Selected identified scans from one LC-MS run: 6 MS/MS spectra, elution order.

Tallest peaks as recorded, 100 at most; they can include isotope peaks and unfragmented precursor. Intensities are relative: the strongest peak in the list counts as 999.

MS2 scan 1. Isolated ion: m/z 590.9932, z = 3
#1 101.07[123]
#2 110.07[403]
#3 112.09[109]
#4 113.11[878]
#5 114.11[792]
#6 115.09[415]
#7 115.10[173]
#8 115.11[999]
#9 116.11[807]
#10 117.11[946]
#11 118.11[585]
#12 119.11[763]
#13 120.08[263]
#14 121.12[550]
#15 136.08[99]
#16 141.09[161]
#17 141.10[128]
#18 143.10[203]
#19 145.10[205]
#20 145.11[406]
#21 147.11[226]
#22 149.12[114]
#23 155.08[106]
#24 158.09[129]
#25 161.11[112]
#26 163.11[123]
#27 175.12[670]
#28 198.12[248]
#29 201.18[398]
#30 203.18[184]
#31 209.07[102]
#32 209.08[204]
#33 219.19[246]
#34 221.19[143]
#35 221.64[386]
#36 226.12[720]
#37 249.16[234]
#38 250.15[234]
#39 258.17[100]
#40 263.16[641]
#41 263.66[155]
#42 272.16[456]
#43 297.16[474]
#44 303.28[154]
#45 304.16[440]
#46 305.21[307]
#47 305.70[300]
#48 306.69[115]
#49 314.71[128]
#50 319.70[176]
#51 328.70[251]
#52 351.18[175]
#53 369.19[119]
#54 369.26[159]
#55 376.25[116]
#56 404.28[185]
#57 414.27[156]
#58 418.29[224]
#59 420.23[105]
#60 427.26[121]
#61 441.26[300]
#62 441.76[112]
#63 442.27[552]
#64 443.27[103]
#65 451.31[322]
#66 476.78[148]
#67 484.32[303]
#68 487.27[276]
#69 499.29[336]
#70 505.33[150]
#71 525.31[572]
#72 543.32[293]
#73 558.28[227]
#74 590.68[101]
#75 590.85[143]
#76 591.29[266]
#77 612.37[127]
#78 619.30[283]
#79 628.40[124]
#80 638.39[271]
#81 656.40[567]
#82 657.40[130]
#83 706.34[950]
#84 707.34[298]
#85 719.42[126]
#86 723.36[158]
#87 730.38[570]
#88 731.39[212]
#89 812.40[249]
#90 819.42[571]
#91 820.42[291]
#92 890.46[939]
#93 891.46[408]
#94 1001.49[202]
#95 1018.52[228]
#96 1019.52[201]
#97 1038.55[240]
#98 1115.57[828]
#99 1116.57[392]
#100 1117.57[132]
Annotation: 175.12 -> y1; 304.16 -> y2; 619.30 -> y5; 706.34 -> y6; 819.42 -> y7; 890.46 -> y8; 1018.52 -> y9; 1115.57 -> y10; 558.28 -> y10(2+); 442.27 -> b1; 221.64 -> b1(2+); 543.32 -> b2; 272.16 -> b2(2+); 656.40 -> b3; 328.70 -> b3(2+); 441.26 -> b5(2+); 476.78 -> b6(2+); 158.09 -> y1-NH3; 1001.49 -> y9-NH3; 525.31 -> b2-H2O; 263.16 -> b2-H2O(2+); 638.39 -> b3-H2O; 319.70 -> b3-H2O(2+); 414.27 -> a1; 628.40 -> a3; 198.12 -> internal-PQ-CO; 226.12 -> internal-PQ; 297.16 -> internal-PQA; 101.07 -> Imm-Q; 110.07 -> Imm-H; 112.09 -> Imm-R-NH3; 113.11 -> reporter; 114.11 -> reporter; 115.11 -> reporter; 116.11 -> reporter; 117.11 -> reporter; 118.11 -> reporter; 119.11 -> reporter; 121.12 -> reporter; 263.66 -> b2-H2O(2+) 13C; 441.76 -> b5(2+) 13C; 443.27 -> b1 13C; 657.40 -> b3 13C; 707.34 -> y6 13C; 820.42 -> y7 13C; 891.46 -> y8 13C; 1019.52 -> y9 13C; 1116.57 -> y10 13C; 1117.57 -> y10 13C2
Interpretation: (itraq8)-HTLPQALSSVEER (99%)
Formula: C69[13C]7H127N22[15N]O25; Intensity explained: 67%; Order taken from the database: S9-E11

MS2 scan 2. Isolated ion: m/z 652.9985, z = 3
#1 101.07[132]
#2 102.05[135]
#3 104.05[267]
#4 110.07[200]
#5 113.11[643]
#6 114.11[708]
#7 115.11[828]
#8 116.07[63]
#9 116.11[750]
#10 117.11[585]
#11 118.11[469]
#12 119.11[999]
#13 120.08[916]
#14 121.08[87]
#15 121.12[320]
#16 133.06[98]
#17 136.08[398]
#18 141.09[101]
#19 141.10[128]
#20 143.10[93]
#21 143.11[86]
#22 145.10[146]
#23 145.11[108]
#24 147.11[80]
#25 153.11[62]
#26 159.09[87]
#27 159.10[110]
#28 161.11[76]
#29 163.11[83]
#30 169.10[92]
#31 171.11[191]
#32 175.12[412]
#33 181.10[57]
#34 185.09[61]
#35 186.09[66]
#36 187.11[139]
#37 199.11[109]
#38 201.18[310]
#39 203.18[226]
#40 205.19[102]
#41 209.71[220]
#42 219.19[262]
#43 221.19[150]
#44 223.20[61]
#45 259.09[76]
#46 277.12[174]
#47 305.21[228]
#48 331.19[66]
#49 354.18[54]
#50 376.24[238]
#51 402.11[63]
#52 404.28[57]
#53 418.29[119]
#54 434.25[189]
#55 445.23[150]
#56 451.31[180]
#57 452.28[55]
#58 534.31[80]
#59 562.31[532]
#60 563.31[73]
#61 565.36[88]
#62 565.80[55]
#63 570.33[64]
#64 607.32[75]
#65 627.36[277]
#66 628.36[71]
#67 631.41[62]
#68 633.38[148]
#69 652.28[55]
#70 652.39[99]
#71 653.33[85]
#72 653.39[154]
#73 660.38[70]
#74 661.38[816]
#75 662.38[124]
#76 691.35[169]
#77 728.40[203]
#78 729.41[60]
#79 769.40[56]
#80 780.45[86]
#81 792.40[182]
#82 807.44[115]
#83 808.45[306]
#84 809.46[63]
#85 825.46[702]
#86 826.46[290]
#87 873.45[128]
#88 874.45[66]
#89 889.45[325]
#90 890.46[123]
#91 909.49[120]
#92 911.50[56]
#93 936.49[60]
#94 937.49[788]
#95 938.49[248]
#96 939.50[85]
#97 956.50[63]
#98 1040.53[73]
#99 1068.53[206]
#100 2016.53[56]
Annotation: 175.12 -> y1; 691.35 -> y7; 792.40 -> y8; 889.45 -> y9; 445.23 -> y9(2+); 434.25 -> b1; 562.31 -> b2; 661.38 -> b3; 808.45 -> b4; 937.49 -> b5; 1068.53 -> b6; 570.33 -> y6-CH4SO; 627.36 -> y7-CH4SO; 728.40 -> y8-CH4SO; 825.46 -> y9-CH4SO; 956.50 -> y10-CH4SO; 534.31 -> a2; 633.38 -> a3; 780.45 -> a4; 909.49 -> a5; 1040.53 -> a6; 186.09 -> internal-GGA; 101.07 -> Imm-Q; 102.05 -> Imm-E; 104.05 -> Imm-M; 305.21 -> cleaved tag; 113.11 -> reporter; 114.11 -> reporter; 115.11 -> reporter; 116.11 -> reporter; 117.11 -> reporter; 118.11 -> reporter; 119.11 -> reporter; 121.12 -> reporter; 563.31 -> b2 13C; 628.36 -> y7-CH4SO 13C; 662.38 -> b3 13C; 729.41 -> y8-CH4SO 13C; 809.46 -> b4 13C; 826.46 -> y9-CH4SO 13C; 890.46 -> y9 13C; 938.49 -> b5 13C; 939.50 -> b5 13C2
Interpretation: (itraq8)-EQVFEMPTGGAAIM(ox)R (99%)
Formula: C77[13C]7H137N22[15N]O26S2; Intensity explained: 64%; Order taken from the database: G9-M14

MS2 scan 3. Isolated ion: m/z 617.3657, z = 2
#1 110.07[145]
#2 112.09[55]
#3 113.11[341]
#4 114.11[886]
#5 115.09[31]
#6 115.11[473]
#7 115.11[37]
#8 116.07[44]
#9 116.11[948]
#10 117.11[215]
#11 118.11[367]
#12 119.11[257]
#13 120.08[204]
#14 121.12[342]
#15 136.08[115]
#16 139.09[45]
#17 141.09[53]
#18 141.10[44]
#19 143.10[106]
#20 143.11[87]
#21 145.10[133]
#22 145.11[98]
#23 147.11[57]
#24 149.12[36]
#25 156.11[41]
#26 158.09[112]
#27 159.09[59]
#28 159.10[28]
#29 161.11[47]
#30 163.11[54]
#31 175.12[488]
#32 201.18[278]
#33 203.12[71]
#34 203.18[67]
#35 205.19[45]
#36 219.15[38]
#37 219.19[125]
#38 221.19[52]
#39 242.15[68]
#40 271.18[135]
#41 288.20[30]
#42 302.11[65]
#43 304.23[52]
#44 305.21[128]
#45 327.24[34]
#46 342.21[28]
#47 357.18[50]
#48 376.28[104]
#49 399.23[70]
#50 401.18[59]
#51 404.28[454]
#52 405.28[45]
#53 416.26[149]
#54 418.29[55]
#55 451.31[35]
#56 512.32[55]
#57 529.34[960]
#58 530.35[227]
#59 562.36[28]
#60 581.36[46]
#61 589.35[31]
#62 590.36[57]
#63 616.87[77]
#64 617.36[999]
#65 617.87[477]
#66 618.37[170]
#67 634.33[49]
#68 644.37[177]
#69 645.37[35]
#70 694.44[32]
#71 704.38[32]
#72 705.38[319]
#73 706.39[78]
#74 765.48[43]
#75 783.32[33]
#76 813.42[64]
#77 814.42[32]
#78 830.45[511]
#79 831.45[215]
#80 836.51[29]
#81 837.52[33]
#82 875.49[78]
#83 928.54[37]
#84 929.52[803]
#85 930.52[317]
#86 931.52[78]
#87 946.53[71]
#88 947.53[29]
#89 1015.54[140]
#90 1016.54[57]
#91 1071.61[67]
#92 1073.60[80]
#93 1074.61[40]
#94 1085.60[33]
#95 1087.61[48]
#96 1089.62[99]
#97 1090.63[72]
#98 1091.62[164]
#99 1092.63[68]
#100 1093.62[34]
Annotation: 175.12 -> y1; 288.20 -> y2; 416.26 -> y4; 529.34 -> y5; 644.37 -> y6; 830.45 -> y7; 404.28 -> b1; 590.36 -> b2; 705.38 -> b3; 875.49 -> b5; 946.53 -> b6; 158.09 -> y1-NH3; 271.18 -> y2-NH3; 342.21 -> y3-NH3; 399.23 -> y4-NH3; 512.32 -> y5-NH3; 813.42 -> y7-NH3; 376.28 -> a1; 562.36 -> a2; 617.36 -> precursor(2+); 242.15 -> internal-IGA; 302.11 -> internal-WD; 357.18 -> internal-DIGA; 112.09 -> Imm-R-NH3; 159.09 -> Imm-W; 305.21 -> cleaved tag; 113.11 -> reporter; 114.11 -> reporter; 115.11 -> reporter; 115.11 -> reporter; 116.11 -> reporter; 117.11 -> reporter; 118.11 -> reporter; 119.11 -> reporter; 121.12 -> reporter; 405.28 -> b1 13C; 530.35 -> y5 13C; 617.87 -> precursor(2+) 13C; 618.37 -> precursor(2+) 13C2; 645.37 -> y6 13C; 706.39 -> b3 13C; 814.42 -> y7-NH3 13C; 831.45 -> y7 13C; 947.53 -> b6 13C
Interpretation: (itraq8)-VWDIGALR (99%)
Formula: C50[13C]7H92N15[15N]O14; Intensity explained: 69%; Order taken from the database: none

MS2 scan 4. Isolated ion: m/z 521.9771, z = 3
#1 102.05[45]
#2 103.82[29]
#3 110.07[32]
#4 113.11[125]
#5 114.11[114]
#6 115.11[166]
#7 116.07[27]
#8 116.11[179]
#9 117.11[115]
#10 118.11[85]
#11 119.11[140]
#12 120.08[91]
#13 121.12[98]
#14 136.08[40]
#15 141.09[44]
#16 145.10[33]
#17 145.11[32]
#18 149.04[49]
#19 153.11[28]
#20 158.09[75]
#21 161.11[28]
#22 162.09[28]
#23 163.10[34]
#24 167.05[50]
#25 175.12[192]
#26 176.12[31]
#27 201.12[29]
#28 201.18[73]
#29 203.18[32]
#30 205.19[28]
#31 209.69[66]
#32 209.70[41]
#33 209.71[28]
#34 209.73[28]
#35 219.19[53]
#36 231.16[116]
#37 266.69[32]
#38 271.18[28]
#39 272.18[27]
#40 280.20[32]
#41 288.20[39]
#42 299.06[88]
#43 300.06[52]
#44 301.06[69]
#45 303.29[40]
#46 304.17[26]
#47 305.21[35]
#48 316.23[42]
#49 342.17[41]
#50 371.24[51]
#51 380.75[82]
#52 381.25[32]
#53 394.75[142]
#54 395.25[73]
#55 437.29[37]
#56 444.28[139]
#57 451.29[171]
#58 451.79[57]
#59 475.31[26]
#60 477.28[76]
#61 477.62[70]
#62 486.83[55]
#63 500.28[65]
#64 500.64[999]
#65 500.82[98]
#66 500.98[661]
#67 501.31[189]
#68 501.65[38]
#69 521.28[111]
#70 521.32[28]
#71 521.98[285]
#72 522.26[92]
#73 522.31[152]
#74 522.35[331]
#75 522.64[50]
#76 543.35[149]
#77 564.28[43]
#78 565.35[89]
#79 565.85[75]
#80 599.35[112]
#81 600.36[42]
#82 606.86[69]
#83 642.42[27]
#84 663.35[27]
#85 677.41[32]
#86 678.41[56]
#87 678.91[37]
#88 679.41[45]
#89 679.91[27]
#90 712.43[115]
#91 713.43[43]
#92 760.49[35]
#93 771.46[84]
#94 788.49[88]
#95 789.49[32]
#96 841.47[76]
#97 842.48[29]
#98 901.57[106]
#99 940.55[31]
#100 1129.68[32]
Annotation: 175.12 -> y1; 288.20 -> y2; 564.28 -> y4; 663.35 -> y5; 231.16 -> b1(2+); 788.49 -> b4; 394.75 -> b4(2+); 901.57 -> b5; 451.29 -> b5(2+); 500.82 -> b6(2+); 1129.68 -> b7; 565.35 -> b7(2+); 158.09 -> y1-NH3; 271.18 -> y2-NH3; 371.24 -> y3-CH4SO; 500.28 -> y4-CH4SO; 599.35 -> y5-CH4SO; 712.43 -> y6-CH4SO; 841.47 -> y7-CH4SO; 940.55 -> y8-CH4SO; 543.35 -> b2-NH3; 642.42 -> b3-NH3; 771.46 -> b4-NH3; 760.49 -> a4; 500.64 -> precursor-CH4SO(3+); 521.98 -> precursor(3+); 102.05 -> Imm-E; 305.21 -> cleaved tag; 113.11 -> reporter; 114.11 -> reporter; 115.11 -> reporter; 116.11 -> reporter; 117.11 -> reporter; 118.11 -> reporter; 119.11 -> reporter; 121.12 -> reporter; 176.12 -> y1 13C; 395.25 -> b4(2+) 13C; 451.79 -> b5(2+) 13C; 500.98 -> precursor-CH4SO(3+) 13C; 501.31 -> precursor-CH4SO(3+) 13C2; 501.65 -> precursor-CH4SO(3+) 13C3; 522.31 -> precursor(3+) 13C; 522.64 -> precursor(3+) 13C2; 565.85 -> b7(2+) 13C; 600.36 -> y5-CH4SO 13C; 713.43 -> y6-CH4SO 13C; 789.49 -> b4 13C; 842.48 -> y7-CH4SO 13C
Interpretation: (itraq8)-RVVELVEM(ox)LR (99%)
Formula: C61[13C]7H122N19[15N]O19S; Intensity explained: 68%; Order taken from the database: V2-E4

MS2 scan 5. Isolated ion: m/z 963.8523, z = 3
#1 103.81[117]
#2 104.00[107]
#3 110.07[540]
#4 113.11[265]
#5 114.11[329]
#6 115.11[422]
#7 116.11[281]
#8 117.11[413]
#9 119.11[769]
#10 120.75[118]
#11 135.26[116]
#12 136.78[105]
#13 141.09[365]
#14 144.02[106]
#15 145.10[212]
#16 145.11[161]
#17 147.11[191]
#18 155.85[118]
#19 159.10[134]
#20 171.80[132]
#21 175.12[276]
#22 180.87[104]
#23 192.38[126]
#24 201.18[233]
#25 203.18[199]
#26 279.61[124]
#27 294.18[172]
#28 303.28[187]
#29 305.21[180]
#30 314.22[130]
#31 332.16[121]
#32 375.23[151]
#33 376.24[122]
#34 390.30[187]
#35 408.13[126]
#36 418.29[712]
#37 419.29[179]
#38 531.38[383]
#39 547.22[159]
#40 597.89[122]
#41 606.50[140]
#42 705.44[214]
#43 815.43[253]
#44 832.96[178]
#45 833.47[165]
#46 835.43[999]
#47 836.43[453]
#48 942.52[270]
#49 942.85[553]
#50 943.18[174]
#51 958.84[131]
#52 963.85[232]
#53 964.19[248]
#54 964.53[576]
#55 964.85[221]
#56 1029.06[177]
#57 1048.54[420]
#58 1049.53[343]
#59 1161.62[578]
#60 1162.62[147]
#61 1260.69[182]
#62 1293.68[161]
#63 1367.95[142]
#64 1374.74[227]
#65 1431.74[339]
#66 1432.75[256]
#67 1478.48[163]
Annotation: 175.12 -> y1; 375.23 -> y3; 835.43 -> y7; 1048.54 -> y9; 1161.62 -> y10; 1260.69 -> y11; 1374.74 -> y12; 1431.74 -> y13; 418.29 -> b1; 531.38 -> b2; 705.44 -> b4; 815.43 -> b13(2+); 390.30 -> a1; 942.52 -> precursor-CH4SO(3+); 963.85 -> precursor(3+); 332.16 -> internal-PAY; 110.07 -> Imm-H; 113.11 -> reporter; 114.11 -> reporter; 115.11 -> reporter; 116.11 -> reporter; 117.11 -> reporter; 119.11 -> reporter; 419.29 -> b1 13C; 836.43 -> y7 13C; 942.85 -> precursor-CH4SO(3+) 13C; 943.18 -> precursor-CH4SO(3+) 13C2; 964.19 -> precursor(3+) 13C; 964.53 -> precursor(3+) 13C2; 1049.53 -> y9 13C; 1162.62 -> y10 13C; 1432.75 -> y13 13C
Interpretation: (itraq8)-IISSPLTM(ox)ASHGNVLNVPAYETVR (85%); alternatively (itraq8)-IISSPLTM(ox)ASHGNVINVPAYETVR (5%)
The sequence fits with Ile and with Leu.
Formula: C120[13C]7H209N34[15N]O39S; Intensity explained: 68%; Order taken from the database: P5-H11, N16-V17, P18-E21, T22-V23

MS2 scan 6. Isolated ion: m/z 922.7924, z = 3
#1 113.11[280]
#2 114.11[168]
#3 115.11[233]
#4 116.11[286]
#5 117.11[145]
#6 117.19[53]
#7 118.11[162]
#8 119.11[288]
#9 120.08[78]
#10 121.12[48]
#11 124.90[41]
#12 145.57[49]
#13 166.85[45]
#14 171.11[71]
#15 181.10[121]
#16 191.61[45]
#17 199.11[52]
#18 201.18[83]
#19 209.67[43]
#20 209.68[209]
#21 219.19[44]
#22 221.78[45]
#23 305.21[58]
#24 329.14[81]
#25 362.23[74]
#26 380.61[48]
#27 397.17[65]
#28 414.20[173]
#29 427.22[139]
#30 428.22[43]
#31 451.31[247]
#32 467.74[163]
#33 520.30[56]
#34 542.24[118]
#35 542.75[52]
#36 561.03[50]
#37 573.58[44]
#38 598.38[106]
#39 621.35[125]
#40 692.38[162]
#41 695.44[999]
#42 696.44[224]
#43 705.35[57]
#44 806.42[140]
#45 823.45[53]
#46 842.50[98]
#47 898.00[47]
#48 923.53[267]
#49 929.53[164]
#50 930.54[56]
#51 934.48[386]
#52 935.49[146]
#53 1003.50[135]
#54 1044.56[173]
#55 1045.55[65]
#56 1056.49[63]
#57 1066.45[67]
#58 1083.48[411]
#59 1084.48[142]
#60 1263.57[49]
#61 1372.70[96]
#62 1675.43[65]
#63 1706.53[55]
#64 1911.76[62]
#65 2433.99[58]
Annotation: 451.31 -> y1; 598.38 -> y2; 695.44 -> y3; 842.50 -> y4; 929.53 -> y5; 1044.56 -> y6; 1372.70 -> y10; 362.23 -> b1; 520.30 -> b3; 621.35 -> b4; 692.38 -> b5; 806.42 -> b6; 934.48 -> b7; 1083.48 -> b8; 1066.45 -> b8-NH3; 1263.57 -> b10-H2O; 171.11 -> internal-PT-CO; 181.10 -> internal-PT-H2O; 199.11 -> internal-PT; 329.14 -> internal-DGGV; 427.22 -> internal-PTID; 305.21 -> cleaved tag; 113.11 -> reporter; 114.11 -> reporter; 115.11 -> reporter; 116.11 -> reporter; 117.11 -> reporter; 118.11 -> reporter; 119.11 -> reporter; 121.12 -> reporter; 696.44 -> y3 13C; 930.54 -> y5 13C; 935.49 -> b7 13C; 1045.55 -> y6 13C; 1084.48 -> b8 13C
Interpretation: (itraq8)-GTGTANQC(mmts)PTIDGGVDSFPFK(itraq8) (99%)
Formula: C106[13C]14H188N30[15N]2O38S2; Intensity explained: 72%; Order taken from the database: T2-G3, P9-I11, D12-V15

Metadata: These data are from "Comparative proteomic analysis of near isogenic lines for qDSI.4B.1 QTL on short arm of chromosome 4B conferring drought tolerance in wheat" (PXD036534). Sampled organism(s): Triticum aestivum. The proteins underwent trypsin digestion. Acquisition was done on Q Exactive HF.